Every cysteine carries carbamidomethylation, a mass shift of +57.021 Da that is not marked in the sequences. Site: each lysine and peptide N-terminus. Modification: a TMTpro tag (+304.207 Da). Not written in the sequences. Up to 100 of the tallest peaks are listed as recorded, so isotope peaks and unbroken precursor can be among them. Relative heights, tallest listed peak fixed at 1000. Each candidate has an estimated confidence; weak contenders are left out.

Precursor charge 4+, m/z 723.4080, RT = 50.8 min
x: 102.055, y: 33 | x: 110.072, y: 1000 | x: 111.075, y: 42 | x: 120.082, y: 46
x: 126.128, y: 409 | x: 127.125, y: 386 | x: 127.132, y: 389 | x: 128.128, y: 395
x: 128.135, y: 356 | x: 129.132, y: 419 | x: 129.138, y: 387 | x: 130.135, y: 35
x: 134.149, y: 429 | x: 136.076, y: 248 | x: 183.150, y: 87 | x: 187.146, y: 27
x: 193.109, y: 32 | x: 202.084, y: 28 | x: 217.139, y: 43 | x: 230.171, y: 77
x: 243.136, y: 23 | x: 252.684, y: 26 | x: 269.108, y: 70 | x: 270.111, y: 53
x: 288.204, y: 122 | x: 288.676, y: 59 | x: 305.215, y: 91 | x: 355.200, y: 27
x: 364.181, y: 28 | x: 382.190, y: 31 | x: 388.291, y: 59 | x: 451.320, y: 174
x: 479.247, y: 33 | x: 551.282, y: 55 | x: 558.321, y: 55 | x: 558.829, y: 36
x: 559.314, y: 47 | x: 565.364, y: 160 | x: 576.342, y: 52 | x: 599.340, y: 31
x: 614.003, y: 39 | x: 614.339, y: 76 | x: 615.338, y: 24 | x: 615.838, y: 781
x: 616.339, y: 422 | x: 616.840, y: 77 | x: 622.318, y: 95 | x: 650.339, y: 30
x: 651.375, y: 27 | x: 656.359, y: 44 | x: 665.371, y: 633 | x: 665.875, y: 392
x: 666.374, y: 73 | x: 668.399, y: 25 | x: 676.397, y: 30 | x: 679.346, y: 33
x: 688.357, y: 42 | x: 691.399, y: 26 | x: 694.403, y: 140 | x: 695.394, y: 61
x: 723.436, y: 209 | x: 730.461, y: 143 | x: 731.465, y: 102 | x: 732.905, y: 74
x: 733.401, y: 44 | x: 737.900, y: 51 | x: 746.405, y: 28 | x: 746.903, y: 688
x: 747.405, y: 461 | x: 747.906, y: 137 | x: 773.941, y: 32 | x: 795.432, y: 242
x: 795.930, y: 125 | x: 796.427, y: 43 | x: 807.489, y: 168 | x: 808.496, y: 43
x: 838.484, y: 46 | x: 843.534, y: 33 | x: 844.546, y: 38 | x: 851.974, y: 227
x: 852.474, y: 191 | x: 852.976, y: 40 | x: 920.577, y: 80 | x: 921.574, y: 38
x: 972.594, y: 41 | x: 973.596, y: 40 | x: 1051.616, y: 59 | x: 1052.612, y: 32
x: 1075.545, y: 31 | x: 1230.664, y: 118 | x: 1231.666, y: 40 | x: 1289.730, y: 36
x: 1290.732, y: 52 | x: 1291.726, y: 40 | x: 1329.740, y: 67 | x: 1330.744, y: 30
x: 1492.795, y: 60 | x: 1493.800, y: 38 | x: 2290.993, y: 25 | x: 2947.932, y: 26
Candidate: RDPVTLEDVYPIHMILENK (secure)
Modifications: only the fixed ones
Elemental formula: C118[13C]14H214N28[15N]4O37S
Precursor mass error: +3.8 ppm
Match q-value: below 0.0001
From protein: General transcription factor 3C polypeptide 1 (Gtf3c1, Q8K284)
Position in protein: 89-107
Order not shown by the fragments: R1-D2, P3-E7
Peak identities: 451.320 (y1) | 565.364 (y2) | 694.403 (y3) | 807.489 (y4) | 920.577 (y5) | 1051.616 (y6) | 651.375 (y8^2) | 576.342 (b2) | 288.676 (b2^2) | 558.321 (b7^2) | 1230.664 (b8) | 615.838 (b8^2) | 1329.740 (b9) | 665.371 (b9^2) | 1492.795 (b10) | 746.903 (b10^2) | 795.432 (b11^2) | 851.974 (b12^2) | 614.003 (b13^3) | 676.397 (y3-18) | 691.399 (y9-17^2) | 559.314 (b2-17) | 737.900 (b10-18^2) | 243.136 (internal LE) | 269.108 (internal HM) | 382.190 (internal IHM) | 479.247 (internal PIHM) | 102.055 (Imm-E) | 110.072 (Imm-H) | 136.076 (Imm-Y) | 305.215 (whole tag) | 126.128 (tag reporter) | 127.125 (tag reporter) | 127.132 (tag reporter) | 128.128 (tag reporter) | 128.135 (tag reporter) | 129.132 (tag reporter) | 129.138 (tag reporter) | 130.135 (tag reporter) | 134.149 (tag reporter) | 111.075 (Imm-H+i) | 614.339 (b13^3+i) | 616.339 (b8^2+i) | 616.840 (b8^2+2i) | 665.875 (b9^2+i) | 666.374 (b9^2+2i) | 747.405 (b10^2+i) | 747.906 (b10^2+2i) | 795.930 (b11^2+i) | 796.427 (b11^2+2i) | 808.496 (y4+i) | 852.474 (b12^2+i) | 852.976 (b12^2+2i) | 921.574 (y5+i) | 1052.612 (y6+i) | 1231.666 (b8+i) | 1330.744 (b9+i) | 1493.800 (b10+i)

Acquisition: Source organism: Mus musculus. Proteins were digested with trypsin. These spectra were measured on Orbitrap Fusion Lumos.